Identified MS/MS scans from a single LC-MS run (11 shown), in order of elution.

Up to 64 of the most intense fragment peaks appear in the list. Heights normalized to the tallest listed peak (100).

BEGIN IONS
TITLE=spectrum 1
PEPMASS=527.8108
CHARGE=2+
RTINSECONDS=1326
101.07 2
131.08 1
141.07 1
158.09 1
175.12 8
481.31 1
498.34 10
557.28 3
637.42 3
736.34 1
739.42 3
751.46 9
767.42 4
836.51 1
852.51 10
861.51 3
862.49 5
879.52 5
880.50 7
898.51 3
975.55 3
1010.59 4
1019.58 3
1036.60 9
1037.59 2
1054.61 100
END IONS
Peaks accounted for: y1 at 175.12, y4 at 498.34, b5 at 557.28, b7 at 767.42, b8 at 880.50, y1-NH3 at 158.09, y4-NH3 at 481.31, y5-NH3 at 637.42, y6-NH3 at 751.46, y7-NH3 at 879.52, b2-H2O at 141.07, b8-H2O at 862.49, a2 at 131.08, a7 at 739.42, a8 at 852.51, p at 1054.61, Q immonium at 101.07
Match: GTQNRPLLR - 90%
Matched intensity: 86%
Cleavages seen: 3 of 8
Protein: Nuclear receptor coactivator 3 (NCOA3, Q9Y6Q9)

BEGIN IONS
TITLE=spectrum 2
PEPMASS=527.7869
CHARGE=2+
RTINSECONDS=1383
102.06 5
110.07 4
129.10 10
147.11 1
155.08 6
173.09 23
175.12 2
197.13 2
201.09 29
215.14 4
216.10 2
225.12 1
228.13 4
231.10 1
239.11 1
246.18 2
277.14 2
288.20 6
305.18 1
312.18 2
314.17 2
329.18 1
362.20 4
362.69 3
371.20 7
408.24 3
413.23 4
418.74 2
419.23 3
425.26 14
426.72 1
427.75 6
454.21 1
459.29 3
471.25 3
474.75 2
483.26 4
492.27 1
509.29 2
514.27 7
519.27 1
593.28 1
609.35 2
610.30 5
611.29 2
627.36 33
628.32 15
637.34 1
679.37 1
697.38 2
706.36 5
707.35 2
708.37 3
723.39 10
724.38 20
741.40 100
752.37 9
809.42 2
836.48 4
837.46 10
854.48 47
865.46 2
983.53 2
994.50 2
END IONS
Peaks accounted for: y2 at 288.20, y3 at 425.26, y5 at 627.36, y6 at 741.40, y6++ at 371.20, y7 at 854.48, y7++ at 427.75, y8 at 983.53, y8++ at 492.27, b2 at 201.09, b3 at 314.17, y3-NH3 at 408.24, y4-NH3 at 509.29, y5-H2O at 609.35, y5-H2O++ at 305.18, y6-H2O at 723.39, y6-NH3 at 724.38, y6-H2O++ at 362.20, y6-NH3++ at 362.69, y7-H2O at 836.48, y7-NH3 at 837.46, y7-H2O++ at 418.74, y7-NH3++ at 419.23, y8-H2O++ at 483.26, a2 at 173.09, p-NH3++ at 519.27, internal NT at 216.10, internal IN at 228.13, internal TH at 239.11, internal INT at 329.18, internal NTTH at 454.21, E immonium at 102.06, H immonium at 110.07
Match: AEINTTHRI - 99%
Matched intensity: 78%
Cleavages seen: 6 of 8
Protein: Dynein axonemal assembly factor 9 (DNAAF9, Q5TEA3)

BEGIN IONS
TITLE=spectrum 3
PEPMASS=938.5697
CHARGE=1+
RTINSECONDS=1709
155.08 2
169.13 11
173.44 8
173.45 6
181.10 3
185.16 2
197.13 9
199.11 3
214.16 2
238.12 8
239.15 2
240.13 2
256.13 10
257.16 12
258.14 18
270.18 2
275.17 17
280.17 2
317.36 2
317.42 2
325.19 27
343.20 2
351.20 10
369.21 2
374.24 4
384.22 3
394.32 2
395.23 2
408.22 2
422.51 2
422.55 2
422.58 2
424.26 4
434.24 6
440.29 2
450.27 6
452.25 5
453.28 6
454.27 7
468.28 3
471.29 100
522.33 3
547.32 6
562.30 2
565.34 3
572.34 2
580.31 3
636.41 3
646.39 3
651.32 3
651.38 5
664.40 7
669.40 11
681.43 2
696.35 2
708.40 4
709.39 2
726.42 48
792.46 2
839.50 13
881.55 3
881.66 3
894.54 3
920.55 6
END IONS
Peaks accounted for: y2 at 275.17, y3 at 374.24, y4 at 471.29, y5 at 572.34, y6 at 669.40, y7 at 726.42, y8 at 839.50, b3 at 270.18, b5 at 468.28, b6 at 565.34, b7 at 664.40, b8 at 792.46, y2-H2O at 257.16, y4-H2O at 453.28, y4-NH3 at 454.27, y6-H2O at 651.38, y7-H2O at 708.40, y7-NH3 at 709.39, b5-H2O at 450.27, b6-H2O at 547.32, b7-H2O at 646.39, a2 at 185.16, a5 at 440.29, a7 at 636.41, p-H2O at 920.55, internal GP at 155.08, internal PV-CO at 169.13, internal PT-H2O at 181.10, internal PV at 197.13, internal PT at 199.11, internal GPT-H2O at 238.12, internal GPT at 256.13, internal PVQ at 325.19, internal LGPT at 369.21, internal PTPV at 395.23
Match: VLGPTPVQK - 99%
Matched intensity: 77%
Cleavages seen: 8 of 8
Protein: Fibroblast growth factor receptor substrate 2 (FRS2, Q8WU20)

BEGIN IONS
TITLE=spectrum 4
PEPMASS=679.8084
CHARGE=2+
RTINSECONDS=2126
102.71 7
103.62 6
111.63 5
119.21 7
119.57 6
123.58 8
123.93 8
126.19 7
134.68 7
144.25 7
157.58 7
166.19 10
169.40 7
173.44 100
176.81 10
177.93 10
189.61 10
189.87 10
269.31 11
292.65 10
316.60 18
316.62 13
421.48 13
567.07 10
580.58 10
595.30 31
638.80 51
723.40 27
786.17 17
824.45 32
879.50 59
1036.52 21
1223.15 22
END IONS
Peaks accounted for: y4 at 595.30, y5 at 723.40, y6 at 824.45, y8-CH4SO at 1036.52
Match: EEM[Oxidation]ETKFSRW - 90%
Matched intensity: 19%
Cleavages seen: 3 of 9
Protein: Myomegalin (PDE4DIP, Q5VU43)

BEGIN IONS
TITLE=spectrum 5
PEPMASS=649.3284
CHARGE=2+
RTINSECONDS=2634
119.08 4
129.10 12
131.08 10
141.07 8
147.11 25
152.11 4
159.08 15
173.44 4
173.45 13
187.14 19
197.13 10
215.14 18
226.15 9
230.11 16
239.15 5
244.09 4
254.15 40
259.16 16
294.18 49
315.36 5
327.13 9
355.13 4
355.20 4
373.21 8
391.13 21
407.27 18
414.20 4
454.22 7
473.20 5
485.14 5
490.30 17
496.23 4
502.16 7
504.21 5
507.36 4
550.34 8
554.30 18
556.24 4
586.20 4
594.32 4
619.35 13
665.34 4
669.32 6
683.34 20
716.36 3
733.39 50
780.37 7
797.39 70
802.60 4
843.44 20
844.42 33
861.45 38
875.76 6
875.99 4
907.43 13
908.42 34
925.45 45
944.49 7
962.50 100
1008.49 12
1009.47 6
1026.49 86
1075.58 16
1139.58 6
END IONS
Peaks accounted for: y1 at 147.11, y2 at 294.18, y3 at 407.27, y4 at 554.30, y5 at 683.34, y6 at 797.39, y7 at 925.45, y8 at 1026.49, y9 at 1139.58, b2 at 159.08, b4 at 373.21, y1-H2O at 129.10, y4-CH4SO at 490.30, y5-CH4SO at 619.35, y5-H2O at 665.34, y6-CH4SO at 733.39, y6-NH3 at 780.37, y7-CH4SO at 861.45, y7-H2O at 907.43, y7-NH3 at 908.42, y7-H2O++ at 454.22, y8-CH4SO at 962.50, y8-H2O at 1008.49, y8-NH3 at 1009.47, y9-CH4SO at 1075.58, b2-H2O at 141.07, b3-H2O at 254.15, b4-H2O at 355.20, a2 at 131.08, internal TL-CO at 187.14, internal TL-H2O at 197.13, internal TL at 215.14, internal TQ at 230.11, internal NE at 244.09, internal NEM[Oxidation] at 391.13, internal TQNE at 473.20, internal NEM[Oxidation]I at 504.21
Match: GTLTQNEM[Oxidation]IFK - 99%
Matched intensity: 81%
Cleavages seen: 9 of 10

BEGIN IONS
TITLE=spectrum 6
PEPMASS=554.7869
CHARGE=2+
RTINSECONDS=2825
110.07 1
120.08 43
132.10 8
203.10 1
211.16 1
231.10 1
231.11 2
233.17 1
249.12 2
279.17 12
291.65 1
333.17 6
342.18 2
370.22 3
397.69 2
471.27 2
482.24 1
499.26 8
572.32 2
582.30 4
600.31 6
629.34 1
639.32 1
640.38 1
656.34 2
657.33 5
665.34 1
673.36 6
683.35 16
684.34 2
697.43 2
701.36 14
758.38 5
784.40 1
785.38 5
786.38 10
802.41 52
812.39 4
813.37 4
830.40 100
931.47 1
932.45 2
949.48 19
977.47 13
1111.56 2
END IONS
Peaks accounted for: y1 at 132.10, y2 at 279.17, b3 at 370.22, b4 at 499.26, b5 at 600.31, b6 at 701.36, b7 at 830.40, b8 at 977.47, b4-NH3 at 482.24, b5-H2O at 582.30, b5-H2O++ at 291.65, b6-H2O at 683.35, b6-H2O++ at 342.18, b7-H2O at 812.39, b7-NH3 at 813.37, a4 at 471.27, a5 at 572.32, a6 at 673.36, a7 at 802.41, a8 at 949.48, internal TT at 203.10, internal ET at 231.10, F immonium at 120.08
Match: RVNETTEFL - 99%
Matched intensity: 85%
Cleavages seen: 6 of 8
Protein: Protein mono-ADP-ribosyltransferase PARP4 (PARP4, Q9UKK3)

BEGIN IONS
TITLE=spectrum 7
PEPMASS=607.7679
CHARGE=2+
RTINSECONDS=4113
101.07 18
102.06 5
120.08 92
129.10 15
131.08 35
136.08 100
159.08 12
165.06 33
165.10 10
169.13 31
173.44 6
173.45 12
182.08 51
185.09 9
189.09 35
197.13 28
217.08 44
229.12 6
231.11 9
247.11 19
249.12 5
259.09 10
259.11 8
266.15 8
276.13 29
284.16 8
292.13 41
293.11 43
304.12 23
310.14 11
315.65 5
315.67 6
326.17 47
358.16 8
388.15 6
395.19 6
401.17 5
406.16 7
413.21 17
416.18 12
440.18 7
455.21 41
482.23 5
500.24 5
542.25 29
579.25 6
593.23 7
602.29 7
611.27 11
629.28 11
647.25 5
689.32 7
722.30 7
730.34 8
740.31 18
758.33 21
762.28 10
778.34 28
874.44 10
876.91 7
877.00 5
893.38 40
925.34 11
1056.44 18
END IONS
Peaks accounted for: y1 at 182.08, y2 at 310.14, b2 at 217.08, b3 at 304.12, b4 at 401.17, b5 at 500.24, b6 at 629.28, b7 at 758.33, y2-H2O at 292.13, y2-NH3 at 293.11, y3-NH3 at 440.18, b5-H2O at 482.23, b6-H2O at 611.27, b7-H2O at 740.31, a2 at 189.09, internal PV-CO at 169.13, internal SP at 185.09, internal PV at 197.13, internal VE at 229.12, internal EE at 259.09, internal SPV-H2O at 266.15, internal FQ at 276.13, internal SPV at 284.16, internal PVE at 326.17, internal VEE at 358.16, internal EEF-H2O at 388.15, internal EEF at 406.16, internal ESPV at 413.21, internal PVEE at 455.21, internal PVEEF at 602.29, internal PVEEFQ at 730.34, Q immonium at 101.07, E immonium at 102.06, F immonium at 120.08, Y immonium at 136.08
Match: SESPVEEFQY - 99%
Matched intensity: 68%
Cleavages seen: 8 of 9
Protein: GTPase-activating Rap/Ran-GAP domain-like protein 3 (GARNL3, Q5VVW2)

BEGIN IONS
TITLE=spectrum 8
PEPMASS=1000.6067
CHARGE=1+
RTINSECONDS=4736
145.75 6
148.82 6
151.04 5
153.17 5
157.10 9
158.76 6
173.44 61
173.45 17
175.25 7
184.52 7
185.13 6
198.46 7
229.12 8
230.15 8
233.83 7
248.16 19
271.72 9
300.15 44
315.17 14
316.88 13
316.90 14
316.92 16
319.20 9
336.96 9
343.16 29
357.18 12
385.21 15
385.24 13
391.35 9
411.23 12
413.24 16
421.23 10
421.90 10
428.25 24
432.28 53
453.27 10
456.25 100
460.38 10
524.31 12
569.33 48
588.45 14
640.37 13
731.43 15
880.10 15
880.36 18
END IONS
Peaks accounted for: y2 at 248.16, y3 at 319.20, y4 at 432.28, y7 at 731.43, b2 at 157.10, b4 at 385.21, b5 at 456.25, b6 at 569.33, y2-H2O at 230.15, a5 at 428.25, internal LDA at 300.15, internal LDAI at 413.24
Match: GVLDAILATK - 99%
Matched intensity: 47%
Cleavages seen: 7 of 9
Protein: Probable bifunctional dTTP/UTP pyrophosphatase/methyltransferase protein (ASMTL, O95671)

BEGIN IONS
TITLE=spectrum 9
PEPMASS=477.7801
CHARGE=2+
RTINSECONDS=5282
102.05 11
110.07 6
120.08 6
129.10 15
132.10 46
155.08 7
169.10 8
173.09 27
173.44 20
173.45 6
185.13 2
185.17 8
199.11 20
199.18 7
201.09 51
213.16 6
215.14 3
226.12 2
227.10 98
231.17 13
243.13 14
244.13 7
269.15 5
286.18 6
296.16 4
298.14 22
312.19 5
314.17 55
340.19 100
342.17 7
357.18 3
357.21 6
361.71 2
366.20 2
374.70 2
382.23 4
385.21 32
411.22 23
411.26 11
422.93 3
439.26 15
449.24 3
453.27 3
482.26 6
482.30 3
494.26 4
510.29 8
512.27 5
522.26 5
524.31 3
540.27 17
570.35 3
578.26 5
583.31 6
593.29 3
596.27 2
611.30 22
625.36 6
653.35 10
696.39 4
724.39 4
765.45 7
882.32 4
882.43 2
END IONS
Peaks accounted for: y1 at 132.10, y2 at 231.17, b2 at 227.10, b3 at 340.19, b4 at 453.27, b5 at 510.29, b7 at 724.39, y2-H2O at 213.16, a2 at 199.11, a3 at 312.19, a5 at 482.30, a7 at 696.39, internal VDV at 314.17, internal LGVD at 385.21, E immonium at 102.05
Match: PEILGVDVI - 99%
Matched intensity: 49%
Cleavages seen: 6 of 8
Protein: Spermatogenesis-associated protein 31H1 (SPATA31H1, Q68DN1)

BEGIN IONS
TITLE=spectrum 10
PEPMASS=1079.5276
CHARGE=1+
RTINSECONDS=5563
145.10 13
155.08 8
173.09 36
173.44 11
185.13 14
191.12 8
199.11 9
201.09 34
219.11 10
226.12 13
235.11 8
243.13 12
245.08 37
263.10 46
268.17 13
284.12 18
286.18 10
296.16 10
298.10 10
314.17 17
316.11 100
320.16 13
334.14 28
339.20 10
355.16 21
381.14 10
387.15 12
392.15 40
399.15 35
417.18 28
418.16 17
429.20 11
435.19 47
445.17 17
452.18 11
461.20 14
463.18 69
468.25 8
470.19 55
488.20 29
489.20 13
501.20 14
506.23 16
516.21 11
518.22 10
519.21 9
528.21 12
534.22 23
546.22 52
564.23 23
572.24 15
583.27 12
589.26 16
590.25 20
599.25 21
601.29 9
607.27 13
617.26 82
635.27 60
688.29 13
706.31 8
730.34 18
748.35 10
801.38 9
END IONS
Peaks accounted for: b2 at 173.09, b3 at 320.16, b4 at 435.19, b5 at 564.23, b6 at 635.27, b7 at 748.35, y2-H2O at 243.13, y3-H2O at 314.17, b5-H2O at 546.22, b6-H2O at 617.26, b7-H2O at 730.34, b8-H2O at 801.38, a2 at 145.10, a6 at 607.27, internal DEA-H2O at 298.10, internal DEA at 316.11, internal AFD at 334.14, internal FDE at 392.15, internal DEAI at 429.20, internal AFDE at 463.18
Match: TAFDEAIAEL - 99%
Matched intensity: 47%
Cleavages seen: 6 of 9

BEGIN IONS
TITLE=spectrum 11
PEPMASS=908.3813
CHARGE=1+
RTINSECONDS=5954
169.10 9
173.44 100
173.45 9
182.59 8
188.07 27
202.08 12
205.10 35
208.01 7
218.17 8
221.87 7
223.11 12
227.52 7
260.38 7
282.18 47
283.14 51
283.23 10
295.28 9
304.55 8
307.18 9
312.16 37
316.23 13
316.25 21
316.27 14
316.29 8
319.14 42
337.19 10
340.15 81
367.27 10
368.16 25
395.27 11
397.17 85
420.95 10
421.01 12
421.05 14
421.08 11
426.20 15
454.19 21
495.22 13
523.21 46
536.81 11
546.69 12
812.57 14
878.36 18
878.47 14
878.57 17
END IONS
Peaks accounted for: y1 at 205.10, y2 at 368.16, b3 at 340.15, b4 at 397.17, b5 at 454.19, b6-H2O at 523.21, a3 at 312.16, a5 at 426.20, internal GGS at 202.08
Match: [Gln->pyro-Glu]-QEVGGSYW - 99%
Matched intensity: 37%
Cleavages seen: 5 of 7
Protein: HEAT repeat-containing protein 1 (HEATR1, Q9H583)

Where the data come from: Source organism: Homo sapiens. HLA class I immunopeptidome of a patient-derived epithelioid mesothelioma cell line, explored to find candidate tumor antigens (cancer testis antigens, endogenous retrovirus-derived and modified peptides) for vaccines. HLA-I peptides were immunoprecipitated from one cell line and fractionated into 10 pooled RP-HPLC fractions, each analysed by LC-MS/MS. Note that the peptides were measured with no protease digestion. The experiment used Orbitrap Fusion as its mass spectrometer.